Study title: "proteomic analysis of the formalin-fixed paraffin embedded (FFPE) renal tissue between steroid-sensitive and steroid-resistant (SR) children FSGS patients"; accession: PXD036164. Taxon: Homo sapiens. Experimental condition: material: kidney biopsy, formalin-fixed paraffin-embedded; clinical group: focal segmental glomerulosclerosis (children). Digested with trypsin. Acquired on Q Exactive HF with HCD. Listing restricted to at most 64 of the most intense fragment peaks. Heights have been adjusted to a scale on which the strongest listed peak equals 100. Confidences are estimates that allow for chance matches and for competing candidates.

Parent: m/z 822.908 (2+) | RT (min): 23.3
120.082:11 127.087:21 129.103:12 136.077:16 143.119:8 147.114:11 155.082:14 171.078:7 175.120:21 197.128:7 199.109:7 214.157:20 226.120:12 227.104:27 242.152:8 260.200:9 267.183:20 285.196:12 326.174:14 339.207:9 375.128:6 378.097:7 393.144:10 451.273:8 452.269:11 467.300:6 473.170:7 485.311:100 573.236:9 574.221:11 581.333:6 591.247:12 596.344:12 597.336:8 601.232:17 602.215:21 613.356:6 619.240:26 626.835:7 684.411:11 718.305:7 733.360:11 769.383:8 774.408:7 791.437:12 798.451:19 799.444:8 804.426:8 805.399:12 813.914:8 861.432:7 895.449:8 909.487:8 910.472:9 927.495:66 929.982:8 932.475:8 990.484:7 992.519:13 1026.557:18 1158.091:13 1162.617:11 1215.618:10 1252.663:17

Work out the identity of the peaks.
m/z 147.114: y1
m/z 260.200: y2
m/z 485.311: y5
m/z 684.411: y7
m/z 798.451: y8
m/z 927.495: y9
m/z 1026.557: y10
m/z 1252.663: y12
m/z 626.835: y12^2
m/z 242.152: b2
m/z 393.144: b3
m/z 619.240: b5
m/z 718.305: b6
m/z 129.103: y1-H2O
m/z 596.344: y6-NH3
m/z 909.487: y9-H2O
m/z 910.472: y9-NH3
m/z 375.128: b3-H2O
m/z 473.170: b4-NH3
m/z 601.232: b5-H2O
m/z 602.215: b5-NH3
m/z 214.157: a2
m/z 591.247: a5
m/z 813.914: prec-H2O^2
m/z 127.087: internal PG-CO
m/z 155.082: internal PG
m/z 199.109: internal PE-CO
m/z 226.120: internal QP
m/z 227.104: internal PE
m/z 326.174: internal PEV
m/z 339.207: internal PGAL
m/z 378.097: internal C[Trioxidation]PE

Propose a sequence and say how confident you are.
QIC[Trioxidation]PEVENAQPGALK
ID confidence: strong

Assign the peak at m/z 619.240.
m/z 619.240 is labelled b5, which refers to the first 5 residues (QICPE), charge 1+.

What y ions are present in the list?
y1, y2, y5, y7, y8, y9, y10 and y12.

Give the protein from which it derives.
Medium-chain acyl-CoA ligase ACSF2, mitochondrial (ACSF2, Q96CM8), residues 192 to 206.